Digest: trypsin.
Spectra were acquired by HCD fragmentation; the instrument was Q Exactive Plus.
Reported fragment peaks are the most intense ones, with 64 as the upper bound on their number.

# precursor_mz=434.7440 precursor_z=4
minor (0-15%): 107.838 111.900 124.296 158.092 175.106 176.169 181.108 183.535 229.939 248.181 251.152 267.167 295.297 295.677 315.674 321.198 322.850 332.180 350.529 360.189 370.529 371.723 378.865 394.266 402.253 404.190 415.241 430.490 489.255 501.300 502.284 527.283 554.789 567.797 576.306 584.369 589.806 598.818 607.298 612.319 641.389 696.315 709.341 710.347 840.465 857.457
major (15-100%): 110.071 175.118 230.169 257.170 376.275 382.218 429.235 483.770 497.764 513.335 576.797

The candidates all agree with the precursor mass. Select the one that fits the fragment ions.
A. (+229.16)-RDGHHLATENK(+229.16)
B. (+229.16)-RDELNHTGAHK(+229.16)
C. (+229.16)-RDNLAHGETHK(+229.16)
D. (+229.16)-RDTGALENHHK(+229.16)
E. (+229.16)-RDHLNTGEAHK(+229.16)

(+229.16)-RDELNHTGAHK(+229.16), candidate B. In terms of matched b and y ions, the counts are 3 for A, 16 for B, 6 for C, 6 for D and 10 for E.

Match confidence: 99%
Marked peaks:
* 376.275 = y1
* 513.335 = y2
* 257.170 = y2++
* 584.369 = y3
* 641.389 = y4
* 321.198 = y4++
* 371.723 = y5++
* 501.300 = b2
* 251.152 = b2++
* 315.674 = b3++
* 857.457 = b5
* 429.235 = b5++
* 497.764 = b6++
* 332.180 = b6+++
* 576.797 = b8++
* 612.319 = b9++
* 489.255 = b6-NH3++
* 567.797 = b8-H2O++
* 430.490 = prec-NH3++++
* 110.071 = immonium H
* 230.169 = tag ion